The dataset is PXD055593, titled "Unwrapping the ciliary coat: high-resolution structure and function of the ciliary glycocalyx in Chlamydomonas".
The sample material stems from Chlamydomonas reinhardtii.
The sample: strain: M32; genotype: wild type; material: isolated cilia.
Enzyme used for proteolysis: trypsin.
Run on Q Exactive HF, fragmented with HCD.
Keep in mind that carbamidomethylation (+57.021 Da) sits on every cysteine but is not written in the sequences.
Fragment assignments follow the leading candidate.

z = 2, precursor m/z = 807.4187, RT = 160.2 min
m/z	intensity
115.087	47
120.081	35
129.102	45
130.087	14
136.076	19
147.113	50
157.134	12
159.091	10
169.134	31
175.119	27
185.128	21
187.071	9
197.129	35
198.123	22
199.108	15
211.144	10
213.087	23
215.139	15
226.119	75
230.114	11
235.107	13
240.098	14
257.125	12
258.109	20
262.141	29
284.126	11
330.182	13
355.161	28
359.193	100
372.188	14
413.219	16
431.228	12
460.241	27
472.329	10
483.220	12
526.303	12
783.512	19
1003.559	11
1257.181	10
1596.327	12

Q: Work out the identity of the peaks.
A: 147.113 y1; 262.141 y2; 359.193 y3; 460.241 y4; 226.119 b2; 355.161 b3; 483.220 b4; 129.102 y1-18; 130.087 y1-17; 198.123 a2; 169.134 internal PV-28; 197.129 internal PV; 199.108 internal TP; 213.087 internal PD; 215.139 internal IT; 230.114 internal QE-28; 235.107 internal FS; 240.098 internal QE-18; 257.125 internal QQ; 258.109 internal QE; 431.228 internal PVFS; 120.081 imm(F)

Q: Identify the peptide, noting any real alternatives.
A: PQEQQPVFSITPDK - 0.99

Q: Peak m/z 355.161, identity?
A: m/z 355.161 is labelled b3, which refers to the first 3 residues (PQE), charge 1+.